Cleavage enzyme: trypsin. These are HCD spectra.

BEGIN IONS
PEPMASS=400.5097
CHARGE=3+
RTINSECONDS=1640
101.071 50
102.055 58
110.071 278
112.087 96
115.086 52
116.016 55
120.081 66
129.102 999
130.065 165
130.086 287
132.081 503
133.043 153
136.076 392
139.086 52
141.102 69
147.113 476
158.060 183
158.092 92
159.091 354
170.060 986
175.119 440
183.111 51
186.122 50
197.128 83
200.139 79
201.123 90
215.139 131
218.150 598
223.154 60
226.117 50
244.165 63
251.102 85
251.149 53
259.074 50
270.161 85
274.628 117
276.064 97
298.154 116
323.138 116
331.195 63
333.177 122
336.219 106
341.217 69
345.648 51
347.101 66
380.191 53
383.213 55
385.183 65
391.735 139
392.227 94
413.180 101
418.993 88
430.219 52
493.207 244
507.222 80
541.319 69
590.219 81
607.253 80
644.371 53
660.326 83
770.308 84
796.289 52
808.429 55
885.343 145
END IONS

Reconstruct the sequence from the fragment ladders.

Since the precursor at m/z 400.5097 has charge 3+, its neutral mass is 1198.507 Da.

In the y series, reading runs from the C-terminus and begins at water plus a proton (19.018):
y1 147.113: +128.095 = K
y2 218.150: +71.037 = A
y3 333.177: +115.027 = D
y4 493.207: +160.030 = C(+57.02)
y5 607.253: +114.046 = N
y6 770.308: +163.055 = Y
y7 885.343: +115.035 = D
The gap from the last y ion to the whole peptide (MH+) is 314.17, which corresponds to a gap that fits K + W (order open)

These singly charged ions give only part of the sequence: [314.17 Da]DYNC(+57.02)DAK.

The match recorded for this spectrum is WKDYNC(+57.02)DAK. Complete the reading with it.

314.17 Da is WK, whose residues add up to 314.174.
Calculated mass 1198.508 Da; observed 1198.507 Da.

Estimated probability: 99%
Annotated peaks: 129.102 [y1-H2O] | 130.086 [y1-NH3] | 133.043 [imm C(cam)] | 136.076 [imm Y] | 147.113 [y1] | 158.092 [b2^2+] | 159.091 [imm W] | 200.139 [y2-H2O] | 201.123 [y2-NH3] | 218.150 [y2] | 298.154 [b2-NH3] | 333.177 [y3] | 345.648 [b5-NH3^2+] | 347.101 [int(C(+57.02)DA)] | 413.180 [b3-NH3] | 493.207 [y4] | 507.222 [y8^2+] | 590.219 [y5-NH3] | 607.253 [y5] | 770.308 [y6] | 885.343 [y7]